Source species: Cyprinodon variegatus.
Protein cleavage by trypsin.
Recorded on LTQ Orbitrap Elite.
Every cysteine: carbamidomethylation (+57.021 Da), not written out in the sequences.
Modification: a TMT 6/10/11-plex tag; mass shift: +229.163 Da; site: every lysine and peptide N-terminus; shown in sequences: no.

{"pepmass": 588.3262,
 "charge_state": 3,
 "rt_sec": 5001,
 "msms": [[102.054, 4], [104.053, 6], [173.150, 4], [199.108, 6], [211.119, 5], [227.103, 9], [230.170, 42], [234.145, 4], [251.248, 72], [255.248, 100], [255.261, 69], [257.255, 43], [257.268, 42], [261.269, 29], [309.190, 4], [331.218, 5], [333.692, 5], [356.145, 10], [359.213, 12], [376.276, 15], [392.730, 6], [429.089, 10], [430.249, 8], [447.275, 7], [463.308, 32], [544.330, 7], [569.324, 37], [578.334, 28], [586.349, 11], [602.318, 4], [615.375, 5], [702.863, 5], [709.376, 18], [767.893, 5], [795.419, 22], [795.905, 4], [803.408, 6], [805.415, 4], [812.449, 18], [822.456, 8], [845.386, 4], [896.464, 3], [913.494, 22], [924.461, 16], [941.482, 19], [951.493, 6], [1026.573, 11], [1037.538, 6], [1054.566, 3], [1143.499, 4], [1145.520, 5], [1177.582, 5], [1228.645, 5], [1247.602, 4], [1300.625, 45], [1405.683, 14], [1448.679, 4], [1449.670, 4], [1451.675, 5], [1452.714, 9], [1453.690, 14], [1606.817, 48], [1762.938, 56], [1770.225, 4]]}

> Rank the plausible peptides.
EARPEELMDSK (fairly high)

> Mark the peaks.
  376.276 y1+
  463.308 y2+
  578.334 y3+
  709.376 y4+
  822.456 y5+
  951.493 y6+
  1177.582 y8+
  702.863 y10++
  359.213 b1+
  430.249 b2+
  586.349 b3+
  812.449 b5+
  941.482 b6+
  1054.566 b7+
  1300.625 b9+
  569.324 b3-NH3+
  333.692 b4-NH3++
  795.419 b5-NH3+
  924.461 b6-NH3+
  1037.538 b7-NH3+
  331.218 a1+
  913.494 a6+
  1026.573 a7+
  1762.938 parent+
  356.145 internal PEE
  102.054 Imm-E
  104.053 Imm-M
  230.170 tag ion

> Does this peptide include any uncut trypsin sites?
None.

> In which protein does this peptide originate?
VAMP associated protein B and C (A0A3Q2C884), residues 108 to 118.